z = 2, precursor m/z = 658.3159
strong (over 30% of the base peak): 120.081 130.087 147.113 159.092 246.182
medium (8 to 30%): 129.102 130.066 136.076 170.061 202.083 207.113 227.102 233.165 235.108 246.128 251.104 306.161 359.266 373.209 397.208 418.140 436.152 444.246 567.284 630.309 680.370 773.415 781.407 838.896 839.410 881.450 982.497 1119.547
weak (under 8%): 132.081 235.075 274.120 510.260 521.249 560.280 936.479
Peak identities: {"129.102": "y1-H2O", "130.087": "y1-NH3", "147.113": "y1", "202.083": "b2", "246.182": "y2", "359.266": "y3", "418.140": "b4-H2O", "436.152": "b4", "510.260": "y4", "567.284": "y5", "680.370": "y6", "781.407": "y7"}
Putative peptide: SNSM[+15.9949]VTLGC[+47.9847]LVK
Estimated probability: 90%
Modifications: oxidation on M4 and trioxidation on C9
Elemental formula: C52H94N14O21S2
Calculated mass: 1314.6159 Da
Explained intensity: 39%
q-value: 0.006

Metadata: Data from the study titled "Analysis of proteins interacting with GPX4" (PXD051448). Source organism: Homo sapiens. Conditions of this sample: strain: HEK293T; material: cell lysate; genotype: empty vector; extract: anti-Flag immunoprecipitation. Cleavage enzyme: trypsin. Fragmentation was carried out by HCD, with LTQ Orbitrap as the instrument.